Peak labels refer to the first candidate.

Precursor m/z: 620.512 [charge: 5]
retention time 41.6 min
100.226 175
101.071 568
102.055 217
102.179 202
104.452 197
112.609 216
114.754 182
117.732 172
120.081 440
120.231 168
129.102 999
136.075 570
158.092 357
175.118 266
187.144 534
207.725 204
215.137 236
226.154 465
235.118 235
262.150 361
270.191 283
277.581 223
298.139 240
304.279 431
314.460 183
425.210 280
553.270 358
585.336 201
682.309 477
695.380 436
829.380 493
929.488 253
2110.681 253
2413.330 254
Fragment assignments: 175.118: y1 +R, 262.150: y2 +S, 425.210: y3 +Y, 553.270: y4 +Q, 682.309: y5 +E, 829.380: y6 +F, 270.191: b2 +LR, 695.380: b6, 929.488: b8 +PH, 158.092: y1-NH3, 226.154: int PK, 235.118: int PH, 298.139: int PEA, 101.071: Imm-Q, 102.055: Imm-E, 120.081: Imm-F, 136.075: Imm-Y
ID: LRPEAQPHPSAGPKPAESKQYFEQYSR
Confidence: 90%
Theoretical neutral mass: 3097.5370 Da
Intensity explained: 57%
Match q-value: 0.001
Species: Homo sapiens
Order not shown by the fragments: L1-R2, P3-Q6, P7-H8, P9-Y21

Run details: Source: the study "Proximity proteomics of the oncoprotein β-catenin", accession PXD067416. The sample was sourced from Homo sapiens. Sample conditions: strain: HEK293T; material: cells, streptavidin pull-down of biotinylated proteins; treatment: biotin; dose: 500 µM biotin; time: 3 h biotin labelling; medium: DMEM with 10% fetal bovine serum. The proteins were cleaved with trypsin. Precursors were fragmented using HCD; instrument: LTQ Orbitrap Velos.